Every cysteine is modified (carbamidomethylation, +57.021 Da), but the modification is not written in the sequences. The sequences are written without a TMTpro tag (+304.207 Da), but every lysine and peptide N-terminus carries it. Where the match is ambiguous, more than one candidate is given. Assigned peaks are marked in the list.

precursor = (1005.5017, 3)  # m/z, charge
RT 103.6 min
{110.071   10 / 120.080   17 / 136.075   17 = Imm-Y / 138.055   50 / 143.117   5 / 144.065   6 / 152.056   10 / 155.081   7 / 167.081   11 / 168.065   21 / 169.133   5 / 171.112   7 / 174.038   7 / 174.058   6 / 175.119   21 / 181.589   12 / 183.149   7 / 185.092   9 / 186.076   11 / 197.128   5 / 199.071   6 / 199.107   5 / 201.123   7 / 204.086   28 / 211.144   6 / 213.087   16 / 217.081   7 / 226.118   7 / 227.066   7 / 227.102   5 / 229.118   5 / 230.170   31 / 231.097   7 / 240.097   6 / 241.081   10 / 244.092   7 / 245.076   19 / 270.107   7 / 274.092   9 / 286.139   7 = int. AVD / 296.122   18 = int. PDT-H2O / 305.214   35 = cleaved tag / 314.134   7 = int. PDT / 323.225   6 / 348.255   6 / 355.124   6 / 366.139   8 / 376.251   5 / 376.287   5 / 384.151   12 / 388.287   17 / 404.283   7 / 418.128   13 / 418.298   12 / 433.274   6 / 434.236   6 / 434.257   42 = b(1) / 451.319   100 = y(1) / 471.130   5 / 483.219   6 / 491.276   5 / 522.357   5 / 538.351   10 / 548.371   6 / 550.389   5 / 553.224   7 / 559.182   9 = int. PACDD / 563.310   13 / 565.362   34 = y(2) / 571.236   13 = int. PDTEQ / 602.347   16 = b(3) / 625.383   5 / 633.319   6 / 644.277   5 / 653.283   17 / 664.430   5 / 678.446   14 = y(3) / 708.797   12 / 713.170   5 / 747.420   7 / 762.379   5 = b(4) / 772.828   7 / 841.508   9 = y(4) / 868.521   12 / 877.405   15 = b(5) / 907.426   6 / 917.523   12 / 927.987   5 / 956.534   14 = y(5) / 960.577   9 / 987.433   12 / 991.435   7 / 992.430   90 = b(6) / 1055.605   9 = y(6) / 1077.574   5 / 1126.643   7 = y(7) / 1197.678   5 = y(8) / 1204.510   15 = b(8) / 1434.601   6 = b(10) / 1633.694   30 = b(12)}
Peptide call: EPACDDPDTEQAALAAVDYINK, confident
Mods: only the fixed ones
Mass error: -0.1 ppm
Share of listed intensity explained: 42%
Backbone bonds with an ion: 16 of 21
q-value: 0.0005
Measured neutral mass: 3013.483 Da
Order not fixed by the main ion series: P2-A3, P7-D8, T9-E10, Q11-A12, A13-L14

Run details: Sample from Mus musculus. Sample conditions: material: chondrocytes; extract: phosphopeptide enriched (Fe-NTA); fraction: 02. Proteins were subjected to digestion with trypsin. The instrument used was Orbitrap Fusion Lumos.